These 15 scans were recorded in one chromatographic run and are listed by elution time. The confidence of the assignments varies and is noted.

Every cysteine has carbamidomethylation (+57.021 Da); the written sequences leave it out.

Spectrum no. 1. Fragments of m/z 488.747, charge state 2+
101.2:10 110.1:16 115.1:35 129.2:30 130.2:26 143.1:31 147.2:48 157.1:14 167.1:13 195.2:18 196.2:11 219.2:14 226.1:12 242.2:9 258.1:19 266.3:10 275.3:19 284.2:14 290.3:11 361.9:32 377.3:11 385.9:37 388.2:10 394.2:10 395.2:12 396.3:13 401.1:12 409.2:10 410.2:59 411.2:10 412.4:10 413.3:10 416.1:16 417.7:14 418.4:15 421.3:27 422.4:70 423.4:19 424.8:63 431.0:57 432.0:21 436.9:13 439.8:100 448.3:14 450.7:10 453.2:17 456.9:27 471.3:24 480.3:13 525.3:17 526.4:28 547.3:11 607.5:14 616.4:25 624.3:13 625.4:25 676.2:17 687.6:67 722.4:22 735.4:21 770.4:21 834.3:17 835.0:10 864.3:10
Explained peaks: 147.2 = y1 | 275.3 = y2 | 388.2 = y3 | 616.4 = y5 | 687.6 = y6 | 143.1 = b2 | 290.3 = b3 | 129.2 = y1-H2O | 115.1 = a2
First choice: AAM[+15.9949]ANNLQK [confident]

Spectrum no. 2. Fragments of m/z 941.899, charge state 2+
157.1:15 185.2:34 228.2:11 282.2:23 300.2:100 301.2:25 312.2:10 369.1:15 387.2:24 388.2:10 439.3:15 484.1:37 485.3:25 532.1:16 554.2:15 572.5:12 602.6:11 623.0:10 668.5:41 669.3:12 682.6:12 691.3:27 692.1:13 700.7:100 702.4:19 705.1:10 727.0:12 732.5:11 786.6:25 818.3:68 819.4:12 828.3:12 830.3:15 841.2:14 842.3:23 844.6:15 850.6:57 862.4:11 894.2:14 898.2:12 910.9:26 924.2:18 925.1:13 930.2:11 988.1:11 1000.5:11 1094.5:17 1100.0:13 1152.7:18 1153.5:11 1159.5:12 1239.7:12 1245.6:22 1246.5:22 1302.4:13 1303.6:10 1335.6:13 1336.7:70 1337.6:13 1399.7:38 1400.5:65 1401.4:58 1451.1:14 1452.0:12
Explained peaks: 828.3 = y7 | 1000.5 = y9 | 1245.6 = y12 | 1302.4 = y13 | 1399.7 = y14 | 700.7 = y14++ | 185.2 = b2 | 282.2 = b3 | 369.1 = b4 | 484.1 = b5 | 157.1 = a2 or y1-H2O | 1303.6 = y13 iso1
First choice: PSPSDPGSGTATM[+15.9949]MNSSSR [tentative]; or PSPSDPGSGTATMM[+15.9949]NSSSR [tentative]
The peaks do not settle the modification site.

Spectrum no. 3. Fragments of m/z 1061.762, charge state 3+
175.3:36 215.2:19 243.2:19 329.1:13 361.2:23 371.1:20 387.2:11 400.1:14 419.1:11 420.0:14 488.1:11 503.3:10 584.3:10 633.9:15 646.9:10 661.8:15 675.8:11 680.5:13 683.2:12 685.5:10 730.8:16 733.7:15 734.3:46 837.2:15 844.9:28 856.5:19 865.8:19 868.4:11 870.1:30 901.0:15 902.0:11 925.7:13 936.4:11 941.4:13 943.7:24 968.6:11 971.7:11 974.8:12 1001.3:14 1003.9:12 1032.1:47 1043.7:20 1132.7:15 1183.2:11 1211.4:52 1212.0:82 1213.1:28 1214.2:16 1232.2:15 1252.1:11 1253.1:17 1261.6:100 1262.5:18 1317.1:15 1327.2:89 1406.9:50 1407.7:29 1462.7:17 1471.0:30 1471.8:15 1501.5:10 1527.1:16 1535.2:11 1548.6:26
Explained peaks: -
First choice: unidentified

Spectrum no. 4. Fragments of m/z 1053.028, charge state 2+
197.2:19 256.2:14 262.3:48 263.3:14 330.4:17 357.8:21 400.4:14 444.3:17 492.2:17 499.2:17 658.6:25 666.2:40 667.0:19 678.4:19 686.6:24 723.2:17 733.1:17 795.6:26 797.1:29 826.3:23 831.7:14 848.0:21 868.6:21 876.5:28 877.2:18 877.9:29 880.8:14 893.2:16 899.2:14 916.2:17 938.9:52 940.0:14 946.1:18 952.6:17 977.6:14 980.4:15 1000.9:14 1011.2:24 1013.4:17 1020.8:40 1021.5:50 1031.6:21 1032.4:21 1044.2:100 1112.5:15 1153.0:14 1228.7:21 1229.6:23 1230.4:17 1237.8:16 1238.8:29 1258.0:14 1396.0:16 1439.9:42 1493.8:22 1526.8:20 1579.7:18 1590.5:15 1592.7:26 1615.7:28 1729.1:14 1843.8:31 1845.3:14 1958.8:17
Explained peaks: -
First choice: no confident match

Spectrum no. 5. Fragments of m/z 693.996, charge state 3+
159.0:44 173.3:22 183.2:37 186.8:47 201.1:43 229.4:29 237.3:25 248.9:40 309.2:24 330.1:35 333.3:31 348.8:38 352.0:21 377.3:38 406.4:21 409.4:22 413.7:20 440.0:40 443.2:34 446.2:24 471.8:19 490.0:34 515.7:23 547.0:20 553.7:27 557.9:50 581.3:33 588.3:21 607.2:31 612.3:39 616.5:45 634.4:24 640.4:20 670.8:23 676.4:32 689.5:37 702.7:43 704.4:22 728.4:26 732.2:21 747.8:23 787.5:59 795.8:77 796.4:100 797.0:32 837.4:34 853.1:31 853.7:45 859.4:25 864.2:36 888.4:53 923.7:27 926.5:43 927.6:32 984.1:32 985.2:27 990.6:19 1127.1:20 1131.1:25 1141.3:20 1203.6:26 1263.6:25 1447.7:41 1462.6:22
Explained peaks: 333.3 = y3 | 352.0 = y7++ | 409.4 = y8++ | 689.5 = y12++ | 853.1 = y15++ | 926.5 = y16++ | 984.1 = y17++ | 859.4 = b7 | 1263.6 = b10 | 1203.6 = y11-H2O | 201.1 = a2 | 588.3 = y6 or b5 | 795.8 = y14++ or b13++
First choice: LDFN[+0.9840]PDRYLQDNPASGEK [tentative]; or LDFNPDRYLQ[+0.9840]DNPASGEK [doubtful]; or LDFNPDRYLQDNPASGEK picked at isotope +1 [doubtful]

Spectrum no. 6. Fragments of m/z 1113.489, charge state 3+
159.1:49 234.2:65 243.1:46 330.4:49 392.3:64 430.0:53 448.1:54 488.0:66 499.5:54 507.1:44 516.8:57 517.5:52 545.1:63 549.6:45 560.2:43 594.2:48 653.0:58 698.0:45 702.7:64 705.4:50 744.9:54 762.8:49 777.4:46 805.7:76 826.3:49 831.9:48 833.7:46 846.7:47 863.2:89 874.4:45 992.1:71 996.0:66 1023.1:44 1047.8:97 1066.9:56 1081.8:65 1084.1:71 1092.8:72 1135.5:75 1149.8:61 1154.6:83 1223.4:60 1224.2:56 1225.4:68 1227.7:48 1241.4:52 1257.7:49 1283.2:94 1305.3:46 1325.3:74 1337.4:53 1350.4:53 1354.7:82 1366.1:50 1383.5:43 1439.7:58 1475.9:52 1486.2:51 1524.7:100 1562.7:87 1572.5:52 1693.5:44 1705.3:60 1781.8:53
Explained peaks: 234.2 = y2 | 705.4 = y7 | 863.2 = y9 | 1135.5 = y12 | 1562.7 = y30++ | 545.1 = b5 | 1524.7 = b14 | 762.8 = b14++
First choice: RGSDELFSTCVTNGPFIM[+15.9949]SSNSASAANGNDSK picked at isotope +1 [doubtful]; or RGSDELFSTCVTNGPFIM[+15.9949]SSN[+0.9840]SASAANGNDSK [doubtful]; or RGSDELFSTCVTNGPFIM[+15.9949]SSNSASAAN[+0.9840]GNDSK [doubtful]; or RGSDELFSTCVTN[+0.9840]GPFIM[+15.9949]SSNSASAANGNDSK [doubtful]

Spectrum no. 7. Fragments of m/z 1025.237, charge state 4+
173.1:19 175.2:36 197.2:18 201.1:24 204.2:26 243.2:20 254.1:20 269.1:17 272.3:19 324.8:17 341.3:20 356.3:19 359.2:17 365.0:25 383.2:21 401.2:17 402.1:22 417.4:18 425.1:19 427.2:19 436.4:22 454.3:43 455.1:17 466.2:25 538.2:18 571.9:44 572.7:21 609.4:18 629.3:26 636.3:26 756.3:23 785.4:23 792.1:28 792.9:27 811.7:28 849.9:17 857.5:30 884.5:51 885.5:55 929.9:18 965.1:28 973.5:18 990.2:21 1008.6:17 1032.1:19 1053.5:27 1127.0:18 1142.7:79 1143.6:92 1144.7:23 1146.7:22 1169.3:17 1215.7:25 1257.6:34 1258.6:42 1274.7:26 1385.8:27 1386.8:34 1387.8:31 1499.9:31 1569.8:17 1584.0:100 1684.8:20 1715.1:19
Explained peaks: 175.2 = y1 | 401.2 = y3 | 538.2 = y4 | 609.4 = y5 | 756.3 = y6 | 1142.7 = y9 | 571.9 = y9++ | 1257.6 = y10 | 1385.8 = y11 | 1569.8 = y13 | 857.5 = y15++ | 965.1 = y17++ | 1215.7 = y22++ | 201.1 = b2 | 272.3 = b3 | 359.2 = b4 | 785.4 = b8 | 254.1 = b3-H2O | 341.3 = b4-H2O | 454.3 = b5-H2O | 173.1 = a2 | 629.3 = y10++ or b12++ | 455.1 = b5-H2O iso1
First choice: EAASLLEAGEERPGEQSQGTQSQGSALQDPECFAHLLR picked at isotope +1 [doubtful]

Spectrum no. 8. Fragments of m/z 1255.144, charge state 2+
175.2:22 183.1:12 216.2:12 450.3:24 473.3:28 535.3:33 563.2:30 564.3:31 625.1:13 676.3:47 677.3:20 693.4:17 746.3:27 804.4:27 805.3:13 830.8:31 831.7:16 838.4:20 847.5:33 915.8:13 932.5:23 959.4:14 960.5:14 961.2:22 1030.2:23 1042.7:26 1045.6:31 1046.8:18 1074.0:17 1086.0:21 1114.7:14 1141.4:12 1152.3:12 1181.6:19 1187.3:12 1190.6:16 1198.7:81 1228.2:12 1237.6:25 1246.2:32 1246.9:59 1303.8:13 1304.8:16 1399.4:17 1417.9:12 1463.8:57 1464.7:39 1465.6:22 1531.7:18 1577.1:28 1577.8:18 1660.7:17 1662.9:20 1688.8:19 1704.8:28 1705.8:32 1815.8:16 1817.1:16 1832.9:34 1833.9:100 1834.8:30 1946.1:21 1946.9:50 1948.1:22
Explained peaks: 175.2 = y1 | 473.3 = y4 | 746.3 = y7 | 847.5 = y8 | 1303.8 = y12 | 1463.8 = y13 | 1704.8 = y15 | 1832.9 = y16 | 1946.1 = y17 | 563.2 = b5 | 676.3 = b6 | 804.4 = b7 | 932.5 = b8 | 1045.6 = b9 | 1815.8 = y16-NH3 | 1531.7 = b13-NH3 | 183.1 = a2 | 535.3 = a5 | 677.3 = b6 iso1 | 805.3 = b7 iso1 | 1046.8 = b9 iso1 | 1464.7 = y13 iso1 | 1705.8 = y15 iso1
First choice: IPQSHIQQICETILTSGENLAR picked at isotope +1 [doubtful]

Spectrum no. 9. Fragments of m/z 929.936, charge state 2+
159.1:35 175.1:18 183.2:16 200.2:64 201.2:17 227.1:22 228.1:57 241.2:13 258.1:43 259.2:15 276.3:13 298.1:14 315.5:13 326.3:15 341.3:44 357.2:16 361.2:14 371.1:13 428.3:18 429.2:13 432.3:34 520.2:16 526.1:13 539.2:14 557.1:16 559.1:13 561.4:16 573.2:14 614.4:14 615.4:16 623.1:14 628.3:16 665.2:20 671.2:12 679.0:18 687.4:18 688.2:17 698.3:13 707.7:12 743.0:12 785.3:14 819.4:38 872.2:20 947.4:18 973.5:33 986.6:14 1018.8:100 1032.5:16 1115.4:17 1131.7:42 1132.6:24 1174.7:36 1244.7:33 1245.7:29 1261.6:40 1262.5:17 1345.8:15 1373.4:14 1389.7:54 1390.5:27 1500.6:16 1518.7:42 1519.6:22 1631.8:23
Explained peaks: 615.4 = y6 | 357.2 = b3 | 428.3 = b4 | 557.1 = b5 | 628.3 = b6 | 986.6 = b9 | 1115.4 = b10 | 1244.7 = b11 | 1373.4 = b12 | 298.1 = y3-H2O | 539.2 = b5-H2O | 159.1 = Imm-W | 1245.7 = b11 iso1
First choice: VAWAEADENEEEAVILA [fairly confident]

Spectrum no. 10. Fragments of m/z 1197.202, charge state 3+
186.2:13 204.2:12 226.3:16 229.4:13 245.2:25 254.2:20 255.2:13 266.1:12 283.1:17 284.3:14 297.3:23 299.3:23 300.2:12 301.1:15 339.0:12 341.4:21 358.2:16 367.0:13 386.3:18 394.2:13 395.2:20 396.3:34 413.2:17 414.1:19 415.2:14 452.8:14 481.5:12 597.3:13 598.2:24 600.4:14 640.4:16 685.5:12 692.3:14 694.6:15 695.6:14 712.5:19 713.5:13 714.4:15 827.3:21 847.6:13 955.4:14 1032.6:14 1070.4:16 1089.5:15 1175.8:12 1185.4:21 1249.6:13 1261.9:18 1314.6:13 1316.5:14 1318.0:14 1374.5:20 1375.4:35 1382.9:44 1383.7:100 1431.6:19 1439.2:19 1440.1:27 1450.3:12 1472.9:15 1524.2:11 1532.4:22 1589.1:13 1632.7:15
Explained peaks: 598.2 = y5 | 955.4 = y8 | 1070.4 = y9 | 1185.4 = y10 | 1314.6 = y11 | 1382.9 = y23++ | 1439.2 = y24++ | 414.1 = b5 | 1318.0 = b24++ | 1589.1 = b29++ | 266.1 = y2-H2O | 394.2 = y3-H2O
First choice: LGGSVLGQIPFLQNCEDEDSDEDDELDSVQHK picked at isotope +1 [leaning]

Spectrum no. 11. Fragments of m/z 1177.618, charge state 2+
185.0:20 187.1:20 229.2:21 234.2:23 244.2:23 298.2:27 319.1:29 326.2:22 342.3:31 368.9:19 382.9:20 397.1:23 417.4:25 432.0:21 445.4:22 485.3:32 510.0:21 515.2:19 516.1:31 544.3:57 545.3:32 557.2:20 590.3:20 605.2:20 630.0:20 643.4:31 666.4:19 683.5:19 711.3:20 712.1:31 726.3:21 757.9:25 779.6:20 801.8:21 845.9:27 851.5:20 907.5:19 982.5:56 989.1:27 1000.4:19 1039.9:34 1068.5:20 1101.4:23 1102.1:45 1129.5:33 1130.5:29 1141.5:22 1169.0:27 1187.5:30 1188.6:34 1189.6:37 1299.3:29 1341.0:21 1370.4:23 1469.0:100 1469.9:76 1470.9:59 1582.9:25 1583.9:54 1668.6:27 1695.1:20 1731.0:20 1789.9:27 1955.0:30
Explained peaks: -
First choice: unassigned

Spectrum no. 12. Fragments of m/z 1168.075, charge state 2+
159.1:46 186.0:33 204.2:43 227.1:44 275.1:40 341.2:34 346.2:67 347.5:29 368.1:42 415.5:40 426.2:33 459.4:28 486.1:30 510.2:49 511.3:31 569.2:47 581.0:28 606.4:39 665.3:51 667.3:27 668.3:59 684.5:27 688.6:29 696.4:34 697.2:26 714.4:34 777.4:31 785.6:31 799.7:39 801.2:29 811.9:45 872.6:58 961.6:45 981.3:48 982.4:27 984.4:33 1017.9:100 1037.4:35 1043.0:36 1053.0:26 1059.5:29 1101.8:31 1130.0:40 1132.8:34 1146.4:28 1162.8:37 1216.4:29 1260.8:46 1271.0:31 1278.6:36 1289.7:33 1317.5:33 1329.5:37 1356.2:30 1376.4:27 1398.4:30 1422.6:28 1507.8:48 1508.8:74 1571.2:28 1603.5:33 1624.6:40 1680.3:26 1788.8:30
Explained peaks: 204.2 = y2 | 275.1 = y3 | 459.4 = y5 | 606.4 = y6 | 1132.8 = y12 | 1508.8 = y15 | 227.1 = b2 | 714.4 = b6 | 688.6 = y14-H2O++ | 510.2 = b5-H2O | 346.2 = a3 or y4 | 159.1 = Imm-W
First choice: EPFPGWIDNFN[+0.9840]GPSGLFIAAGK [leaning]; or EPFPGWIDN[+0.9840]FNGPSGLFIAAGK [doubtful]; or EPFPGWIDNFNGPSGLFIAAGK picked at isotope +1 [doubtful]

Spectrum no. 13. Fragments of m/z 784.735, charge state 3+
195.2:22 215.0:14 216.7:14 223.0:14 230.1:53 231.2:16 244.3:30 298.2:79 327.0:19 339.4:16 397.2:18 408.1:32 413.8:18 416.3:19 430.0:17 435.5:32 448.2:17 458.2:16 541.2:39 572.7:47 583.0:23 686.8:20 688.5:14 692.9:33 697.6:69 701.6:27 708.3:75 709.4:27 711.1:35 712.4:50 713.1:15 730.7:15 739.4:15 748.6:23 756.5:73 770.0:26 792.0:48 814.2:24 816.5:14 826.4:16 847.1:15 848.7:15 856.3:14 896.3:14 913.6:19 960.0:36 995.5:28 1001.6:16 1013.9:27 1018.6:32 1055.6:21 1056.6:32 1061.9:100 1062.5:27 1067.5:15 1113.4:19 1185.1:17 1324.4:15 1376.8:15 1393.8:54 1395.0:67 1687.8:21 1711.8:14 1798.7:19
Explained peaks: 435.5 = y3 | 572.7 = y4 | 701.6 = y5 | 408.1 = y6++ | 1185.1 = y9 | 1395.0 = y11 | 748.6 = y12++ | 792.0 = y13++ | 913.6 = y15++ | 1013.9 = y17++ | 1061.9 = y18++ | 230.1 = b2 | 770.0 = b14++ | 1055.6 = b10 or y8
First choice: TQPAENESTPIQ[+0.9840]QLLEHFLR [tentative]; or TQPAENESTPIQQ[+0.9840]LLEHFLR [tentative]
The peaks do not settle the modification site.

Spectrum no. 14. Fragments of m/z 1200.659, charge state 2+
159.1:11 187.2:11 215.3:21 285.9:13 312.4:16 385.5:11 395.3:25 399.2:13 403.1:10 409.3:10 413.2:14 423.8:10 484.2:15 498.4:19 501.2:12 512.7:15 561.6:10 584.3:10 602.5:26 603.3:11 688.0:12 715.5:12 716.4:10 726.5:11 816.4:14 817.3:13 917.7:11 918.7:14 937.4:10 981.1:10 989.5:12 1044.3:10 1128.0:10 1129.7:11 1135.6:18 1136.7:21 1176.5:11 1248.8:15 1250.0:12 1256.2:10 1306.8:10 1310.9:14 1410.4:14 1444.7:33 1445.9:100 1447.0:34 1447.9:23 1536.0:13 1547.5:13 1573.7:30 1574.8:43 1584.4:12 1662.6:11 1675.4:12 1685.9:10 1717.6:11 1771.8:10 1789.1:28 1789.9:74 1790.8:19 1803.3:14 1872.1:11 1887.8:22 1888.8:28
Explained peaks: 403.1 = y3 | 918.7 = y8 | 989.5 = y9 | 1136.7 = y10 | 1445.9 = y13 | 1574.8 = y14 | 1789.9 = y16 | 1888.8 = y17 | 413.2 = b4 | 1685.9 = y15-NH3 | 395.3 = b4-H2O | 937.4 = b9-H2O | 215.3 = a2 | 484.2 = a5 | 1447.0 = y13 iso1 | 1790.8 = y16 iso1
First choice: EIIGVVSQEPVLFATTIAEN[+0.9840]IR [fairly confident]

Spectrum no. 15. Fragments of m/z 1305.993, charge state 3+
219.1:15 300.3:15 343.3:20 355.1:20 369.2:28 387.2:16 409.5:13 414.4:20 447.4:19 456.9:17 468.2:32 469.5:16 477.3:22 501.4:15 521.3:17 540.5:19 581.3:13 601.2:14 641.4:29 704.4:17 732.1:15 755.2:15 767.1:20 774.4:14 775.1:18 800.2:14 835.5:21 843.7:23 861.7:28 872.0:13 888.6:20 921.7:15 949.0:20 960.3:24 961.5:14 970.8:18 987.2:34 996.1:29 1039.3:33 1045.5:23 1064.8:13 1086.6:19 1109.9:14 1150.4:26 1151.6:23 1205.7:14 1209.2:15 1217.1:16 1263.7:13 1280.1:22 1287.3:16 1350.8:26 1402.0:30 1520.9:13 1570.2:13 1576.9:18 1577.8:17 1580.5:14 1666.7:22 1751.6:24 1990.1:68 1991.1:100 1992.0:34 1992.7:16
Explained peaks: 888.6 = y7 | 1150.4 = y9 | 1263.7 = y10 | 1576.9 = y13 | 1991.1 = y17 | 996.1 = y17++ | 1045.5 = y18++ | 1109.9 = y19++ | 1666.7 = y28++ | 300.3 = b3 | 387.2 = b4 | 861.7 = b8 | 960.3 = b9 | 369.2 = b4-H2O | 468.2 = b5-H2O | 704.4 = a7 | 987.2 = y17-H2O++ or y8 | 1350.8 = y11 or b12 | 961.5 = b9 iso1 | 1151.6 = y9 iso1 | 1577.8 = y13 iso1 | 1992.0 = y17 iso1
First choice: DALSVVFEVMMQEAFEVPSTQ[+0.9840]LLSLYVLFHCLAK [leaning]; or DALSVVFEVMMQEAFEVPSTQLLSLYVLFHCLAK picked at isotope +1 [doubtful]
A deamidated peptide is hard to tell from a heavier isotope of the unmodified one.

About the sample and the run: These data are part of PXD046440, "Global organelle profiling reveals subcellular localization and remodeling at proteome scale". The study's record names Homo sapiens and Human coronavirus OC43. Sample conditions: strain: HEK293; material: cells. Proteolysis: trypsin. Instrument and fragmentation method: Orbitrap Fusion Lumos, HCD. Fragment m/z values are accurate only to about 0.5.